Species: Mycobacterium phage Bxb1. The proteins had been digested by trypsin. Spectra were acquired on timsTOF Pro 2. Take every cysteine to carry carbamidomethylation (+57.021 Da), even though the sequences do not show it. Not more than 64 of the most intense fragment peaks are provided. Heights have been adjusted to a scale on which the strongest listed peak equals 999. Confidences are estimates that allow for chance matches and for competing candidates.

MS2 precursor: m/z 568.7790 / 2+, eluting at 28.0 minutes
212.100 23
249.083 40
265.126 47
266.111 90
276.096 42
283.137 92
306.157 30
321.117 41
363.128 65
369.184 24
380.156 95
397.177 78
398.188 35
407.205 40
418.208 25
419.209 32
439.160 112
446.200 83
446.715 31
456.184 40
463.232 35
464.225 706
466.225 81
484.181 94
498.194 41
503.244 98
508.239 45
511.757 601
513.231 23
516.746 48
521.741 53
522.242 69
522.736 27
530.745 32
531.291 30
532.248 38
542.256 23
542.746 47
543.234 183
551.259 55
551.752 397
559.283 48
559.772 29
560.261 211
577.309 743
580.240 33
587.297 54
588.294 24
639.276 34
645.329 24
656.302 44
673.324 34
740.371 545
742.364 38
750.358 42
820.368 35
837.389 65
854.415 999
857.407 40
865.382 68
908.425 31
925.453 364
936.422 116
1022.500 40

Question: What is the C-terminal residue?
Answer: Arginine (R).

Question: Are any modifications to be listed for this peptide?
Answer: No.

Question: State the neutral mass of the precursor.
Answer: Applying (m/z − 1.00728) × 2 yields 1135.543 Da.

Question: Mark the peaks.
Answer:
212.100 b2
265.126 b3-H2O
266.111 b3-NH3
283.137 b3
306.157 y2
369.184 a4
380.156 b4-NH3
397.177 b4
407.205 y3
446.200 PANY internal
463.232 y8^2
464.225 y4
503.244 y9-NH3^2
511.757 y9^2
559.283 PANYL internal
559.772 prec-H2O^2
560.261 prec-NH3^2
577.309 y5
645.329 a6
656.302 b6-NH3
673.324 b6
740.371 y6
837.389 y7-NH3
854.415 y7
908.425 y8-NH3
925.453 y8
1022.500 y9

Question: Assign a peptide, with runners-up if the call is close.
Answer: NPANYLGTMR
Conf.: very strong
Runners-up: nothing close

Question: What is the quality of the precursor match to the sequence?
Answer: Since the calculated m/z is 568.7795, the error works out to -0.9 ppm.